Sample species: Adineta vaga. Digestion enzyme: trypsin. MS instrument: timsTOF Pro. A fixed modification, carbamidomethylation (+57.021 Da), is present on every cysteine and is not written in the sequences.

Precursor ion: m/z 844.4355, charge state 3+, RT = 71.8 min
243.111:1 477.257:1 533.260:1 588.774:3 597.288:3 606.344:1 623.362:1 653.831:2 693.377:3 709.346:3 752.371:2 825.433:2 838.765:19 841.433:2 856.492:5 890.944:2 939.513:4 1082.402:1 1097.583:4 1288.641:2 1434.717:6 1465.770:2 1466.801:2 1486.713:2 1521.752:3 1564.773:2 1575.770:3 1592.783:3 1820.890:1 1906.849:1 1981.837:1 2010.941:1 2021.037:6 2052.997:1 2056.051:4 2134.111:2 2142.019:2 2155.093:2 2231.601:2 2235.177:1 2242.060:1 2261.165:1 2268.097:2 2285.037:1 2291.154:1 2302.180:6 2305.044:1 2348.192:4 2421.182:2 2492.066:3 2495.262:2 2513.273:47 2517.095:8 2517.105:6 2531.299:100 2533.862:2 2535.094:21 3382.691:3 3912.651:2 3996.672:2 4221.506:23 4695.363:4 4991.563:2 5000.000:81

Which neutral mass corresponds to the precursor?
2530.285 Da, calculated as (m/z − 1.00728) × 3.

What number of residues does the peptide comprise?
The peptide is 23 residues long.

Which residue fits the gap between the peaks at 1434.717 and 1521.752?
Here the gap is 87.035, a match for serine (S) with its residue mass of 87.032.

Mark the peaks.
606.344 (y6+), 693.377 (y7+ +S), 939.513 (y9+ +VF), 1097.583 (y11+ +SA), 1466.801 (y14+ +QLQ), 2056.051 (y19+), 2155.093 (y20+ +V), 2302.180 (y21+ +F), 533.260 (b9++), 597.288 (b10++ +Q), 653.831 (b11++ +L), 1434.717 (b12+ +Q), 1521.752 (b13+ +S), 1592.783 (b14+ +A), 588.774 (b10-NH3++), 1288.641 (b11-H2O+), 709.346 (b12-NH3++), 752.371 (b13-H2O++), 1575.770 (b14-NH3+), 1820.890 (b16-H2O+), 2052.997 (b19-NH3+), 838.765 (precursor-NH3+++), 2531.299 (precursor+)

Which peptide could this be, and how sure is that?
QTFVHDISHQLQSAVFSSGLTTK
Confidence: 99%

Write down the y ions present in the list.
y6, y7, y9, y11, y14, y19, y20 and y21.

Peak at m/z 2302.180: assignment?
m/z 2302.180: y21+, the last 21 residues (FVHDISHQLQSAVFSSGLTTK), charge 1+.

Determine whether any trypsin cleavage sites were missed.
None present.

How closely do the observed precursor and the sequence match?
The mass error is +1.2 ppm, as the calculated m/z is 844.4345.